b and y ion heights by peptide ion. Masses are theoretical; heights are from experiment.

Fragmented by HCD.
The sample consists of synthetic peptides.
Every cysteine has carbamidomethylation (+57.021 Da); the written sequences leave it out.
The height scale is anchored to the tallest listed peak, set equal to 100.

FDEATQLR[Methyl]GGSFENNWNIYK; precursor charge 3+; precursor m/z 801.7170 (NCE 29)
```text
(147.113,10) <y1>
(263.103,82) <b2>
(310.176,30) <y2>
(392.145,31) <b3>
(423.260,7) <y3>
(463.182,11) <b4>
(537.303,12) <y4>
(723.382,11) <y5>
(799.889,16) <y13++>
(837.425,9) <y6>
(856.431,28) <y14++>
(920.460,36) <y15++>
(951.468,20) <y7>
(970.984,100) <y16++>
(975.489,7) <b8>
(1006.503,80) <y17++>
(1071.024,99) <y18++>
(1080.511,17) <y8>
(1128.538,72) <y19++>
(1129.019,78) <b19++>
(1176.564,8) <b11>
(1227.579,4) <y9>
(1314.611,3) <y10>
(1428.654,3) <y12>
```

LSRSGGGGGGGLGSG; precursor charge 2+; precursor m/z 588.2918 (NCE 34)
```text
(163.071,26) <y2>
(201.123,2) <b2>
(220.093,17) <y3>
(333.177,3) <y4>
(357.224,5) <b3>
(365.186,5) <b9++>
(393.696,10) <b10++>
(422.207,17) <b11++>
(444.257,2) <b4>
(478.749,2) <b12++>
(501.278,3) <b5>
(507.260,4) <b13++>
(558.299,4) <b6>
(615.321,4) <b7>
(672.342,7) <b8>
(729.364,10) <b9>
(786.385,15) <b10>
(843.407,100) <b11>
(956.491,28) <b12>
(975.460,2) <y13>
(1013.512,19) <b13>
(1062.492,3) <y14>
```

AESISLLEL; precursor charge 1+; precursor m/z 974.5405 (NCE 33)
```text
(132.102,1) <y1>
(201.087,70) <b2>
(261.145,19) <y2>
(288.119,100) <b3>
(374.229,19) <y3>
(487.313,4) <y4>
(488.235,54) <b5>
(574.345,3) <y5>
(601.319,40) <b6>
(714.403,13) <b7>
(843.446,4) <b8>
```